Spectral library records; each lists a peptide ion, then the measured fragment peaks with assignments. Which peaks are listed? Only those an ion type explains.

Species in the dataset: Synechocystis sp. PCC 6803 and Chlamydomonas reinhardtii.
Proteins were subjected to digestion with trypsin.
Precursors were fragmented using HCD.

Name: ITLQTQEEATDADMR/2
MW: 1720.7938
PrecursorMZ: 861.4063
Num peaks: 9
187.144 48 a2
215.139 36 b2
306.159 91 y2
708.295 56 y6
779.335 79 y7
908.372 59 y8
1037.418 82 y9
1165.479 59 y10
1266.524 100 y11
ID confidence: 99%

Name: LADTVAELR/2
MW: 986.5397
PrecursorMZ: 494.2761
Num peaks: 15
157.133 59 a2
175.119 21 y1
185.128 31 b2
217.082 7 internal DT
288.203 36 y2
300.155 7 b3
383.192 6 b4-H2O
387.190 4 internal ADTV
488.281 43 y4
587.349 29 y5
688.397 39 y6
785.414 11 y7-H2O
803.425 100 y7
856.451 11 y8-H2O
874.461 60 y8
ID confidence: 99%

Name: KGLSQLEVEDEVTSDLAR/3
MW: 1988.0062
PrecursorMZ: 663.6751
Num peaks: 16
175.119 26 y1
183.111 22 internal LS-H2O
201.123 18 internal LS
245.078 47 internal ED
359.240 30 y3
514.296 20 b5
561.297 80 y5
627.379 48 b6
756.420 100 b7
761.417 92 y7
855.492 77 b8
890.448 25 y8
984.531 35 b9
1005.479 64 y9
1099.564 52 b10
1228.600 48 b11
ID confidence: 99%

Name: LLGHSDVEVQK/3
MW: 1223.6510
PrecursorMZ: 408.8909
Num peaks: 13
129.102 58 y1-H2O
130.086 28 y1-NH3
147.112 51 y1
199.180 68 a2
258.144 41 y2-NH3
275.171 42 y2
308.170 27 internal LGH
374.238 22 y3
471.239 55 y8^2+
499.749 62 y9^2+
556.288 34 y10^2+
717.377 20 y6
804.406 100 y7
ID confidence: 99%